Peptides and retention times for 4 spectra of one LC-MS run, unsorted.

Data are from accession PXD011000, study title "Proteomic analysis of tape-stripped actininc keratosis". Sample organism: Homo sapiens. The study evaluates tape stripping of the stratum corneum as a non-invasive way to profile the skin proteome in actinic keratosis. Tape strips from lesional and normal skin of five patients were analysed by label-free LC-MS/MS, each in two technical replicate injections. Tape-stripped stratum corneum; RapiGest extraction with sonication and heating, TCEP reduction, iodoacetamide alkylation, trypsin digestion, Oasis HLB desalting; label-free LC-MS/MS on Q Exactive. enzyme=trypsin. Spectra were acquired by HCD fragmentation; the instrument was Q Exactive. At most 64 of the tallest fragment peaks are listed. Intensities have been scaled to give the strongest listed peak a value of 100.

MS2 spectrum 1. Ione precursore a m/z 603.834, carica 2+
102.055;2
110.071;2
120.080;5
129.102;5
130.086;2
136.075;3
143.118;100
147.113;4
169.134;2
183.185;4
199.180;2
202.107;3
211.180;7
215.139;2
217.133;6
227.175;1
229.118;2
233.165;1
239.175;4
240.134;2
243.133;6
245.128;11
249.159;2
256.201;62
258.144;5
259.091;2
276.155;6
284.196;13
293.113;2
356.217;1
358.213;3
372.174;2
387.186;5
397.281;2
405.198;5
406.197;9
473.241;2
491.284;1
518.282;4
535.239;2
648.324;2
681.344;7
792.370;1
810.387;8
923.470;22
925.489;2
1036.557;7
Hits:
1. (cam)-LLLEYLEEK 90%
Fragment ions: 143.118: a1 | 256.201: a2 | 923.470: y7 | 284.196: b2 | 406.197: internal LEY | 810.387: y6 | 681.344: y5 | 1036.557: y8 | 243.133: internal LE | 276.155: y2 | 129.102: y1-H2O | 405.198: y3 | 387.186: y3-H2O | 258.144: y2-H2O | 518.282: y4 | 147.113: y1 | 136.075: Y immonium | 293.113: internal EY | 372.174: internal LEE | 130.086: y1-NH3 | 199.180: internal LL-CO | 215.139: internal LE-CO | 259.091: internal EE | 535.239: internal EYLE | 102.055: E immonium | 397.281: b3 | 227.175: internal LL | 356.217: internal LLE | 792.370: y6-H2O
Recorded at 112.3 min

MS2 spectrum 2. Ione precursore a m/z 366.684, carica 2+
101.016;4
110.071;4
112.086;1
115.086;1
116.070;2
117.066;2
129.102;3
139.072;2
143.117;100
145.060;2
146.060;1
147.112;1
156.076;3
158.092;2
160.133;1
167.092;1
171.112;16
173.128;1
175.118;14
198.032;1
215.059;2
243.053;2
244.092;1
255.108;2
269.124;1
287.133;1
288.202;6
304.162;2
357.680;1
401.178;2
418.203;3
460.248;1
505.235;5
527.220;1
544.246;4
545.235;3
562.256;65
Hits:
1. GLGSNER 99%
Fragment ions: 143.117: a2 | 562.256: y5 | 171.112: b2 | 175.118: y1 | 505.235: y4 | 544.246: y5-H2O | 545.235: y5-NH3 | 418.203: y3 | 158.092: y1-NH3 | 117.066: internal GS-CO | 401.178: y3-NH3 | 304.162: y2 | 145.060: internal GS | 112.086: R-NH3 immonium | 244.092: internal NE | 357.680: prec-H2O 2+ | 287.133: y2-NH3
Recorded at 30.3 min

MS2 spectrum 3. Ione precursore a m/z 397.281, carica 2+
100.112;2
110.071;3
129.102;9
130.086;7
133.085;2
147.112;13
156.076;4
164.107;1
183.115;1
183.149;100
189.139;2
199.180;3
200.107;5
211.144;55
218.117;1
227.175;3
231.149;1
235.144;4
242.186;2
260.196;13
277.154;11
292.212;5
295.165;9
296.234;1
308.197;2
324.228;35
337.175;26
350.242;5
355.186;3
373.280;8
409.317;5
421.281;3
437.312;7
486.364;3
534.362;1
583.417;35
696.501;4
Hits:
1. PLPLIIK 99%
Fragment ions: 183.149: a2 | 211.144: b2 | 583.417: y5 | 324.228: internal LPL | 147.112: y1 | 260.196: y2 | 129.102: y1-H2O | 373.280: y3 | 437.312: internal LPLI | 130.086: y1-NH3 | 292.212: y5 2+ | 696.501: y6 | 486.364: y4 | 199.180: internal LI-CO | 421.281: b4 | 227.175: internal LI | 242.186: y2-H2O | 308.197: b3 | 534.362: b5
Recorded at 108.6 min

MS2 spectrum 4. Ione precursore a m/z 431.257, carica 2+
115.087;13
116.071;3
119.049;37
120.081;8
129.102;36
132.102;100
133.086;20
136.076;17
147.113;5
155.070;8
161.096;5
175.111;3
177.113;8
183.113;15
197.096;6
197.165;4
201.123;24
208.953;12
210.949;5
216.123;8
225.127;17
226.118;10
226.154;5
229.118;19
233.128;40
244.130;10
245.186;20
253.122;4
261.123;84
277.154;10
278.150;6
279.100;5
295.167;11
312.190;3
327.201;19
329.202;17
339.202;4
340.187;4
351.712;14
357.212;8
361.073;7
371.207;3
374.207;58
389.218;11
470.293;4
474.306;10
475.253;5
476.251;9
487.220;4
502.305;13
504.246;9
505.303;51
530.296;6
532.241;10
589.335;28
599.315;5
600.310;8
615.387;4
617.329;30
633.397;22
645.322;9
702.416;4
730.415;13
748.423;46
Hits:
1. IDKPYLL 98%
Fragment ions: 132.102: y1 | 374.207: internal PYL | 505.303: y4 | 748.423: y6 | 617.329: b5 | 589.335: a5 | 201.123: a2 | 633.397: y5 | 245.186: y2 | 229.118: b2 | 136.076: Y immonium | 730.415: b6 | 502.305: internal KPYL | 389.218: internal KPY | 504.246: internal DKPY | 357.212: b3 | 599.315: b5-H2O | 340.187: b3-NH3 | 702.416: a6 | 339.202: b3-H2O
Recorded at 96.9 min